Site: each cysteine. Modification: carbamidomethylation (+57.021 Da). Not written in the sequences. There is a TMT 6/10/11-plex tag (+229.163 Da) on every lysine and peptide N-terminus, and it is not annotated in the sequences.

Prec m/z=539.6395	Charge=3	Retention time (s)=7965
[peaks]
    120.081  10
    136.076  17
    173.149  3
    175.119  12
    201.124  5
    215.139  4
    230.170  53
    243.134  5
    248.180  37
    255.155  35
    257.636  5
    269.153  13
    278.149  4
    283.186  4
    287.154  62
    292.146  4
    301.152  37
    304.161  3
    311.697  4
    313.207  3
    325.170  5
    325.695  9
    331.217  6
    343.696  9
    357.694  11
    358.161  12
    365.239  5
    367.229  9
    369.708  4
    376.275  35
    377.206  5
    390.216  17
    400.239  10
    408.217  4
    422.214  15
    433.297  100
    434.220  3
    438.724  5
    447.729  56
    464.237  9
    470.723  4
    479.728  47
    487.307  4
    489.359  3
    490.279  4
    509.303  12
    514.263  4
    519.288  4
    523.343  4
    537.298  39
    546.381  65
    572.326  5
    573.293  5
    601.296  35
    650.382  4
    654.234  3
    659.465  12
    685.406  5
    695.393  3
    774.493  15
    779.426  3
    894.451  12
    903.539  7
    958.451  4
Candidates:
1. M[Oxidation]SHLEDILGK (confidence 99%)
Molecular formula: C65[13C]8H123N15[15N]2O21S
Share of listed intensity explained: 57%
Cleavages seen: 9 of 9
Observed mass: 1615.897 Da
Order not shown by the fragments: none
Peak labels:
  215.139 LE-CO internal
  230.170 tag ion
  243.134 LE internal
  292.146 b3-H2O 2+
  301.152 b3 2+
  357.694 b4 2+
  358.161 LED internal
  376.275 y1
  377.206 b1
  400.239 b2-CH4SO
  422.214 b5 2+
  433.297 y2
  464.237 b2
  470.723 b6-H2O 2+
  479.728 b6 2+
  537.298 b3-CH4SO
  546.381 y3
  601.296 b3
  650.382 b4-CH4SO
  659.465 y4
  774.493 y5
  779.426 b5-CH4SO
  894.451 b6-CH4SO
  903.539 y6
  958.451 b6

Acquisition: The sample was obtained from Homo sapiens. Sample details: material: lung tissue; clinical group: never-smoker lung adenocarcinoma without EGFR or ALK alteration; extract: tryptic peptides, high-pH reversed-phase fraction, global proteome; fraction: 21. The digestion used trypsin. MS instrument: Q Exactive | fragmentation: HCD.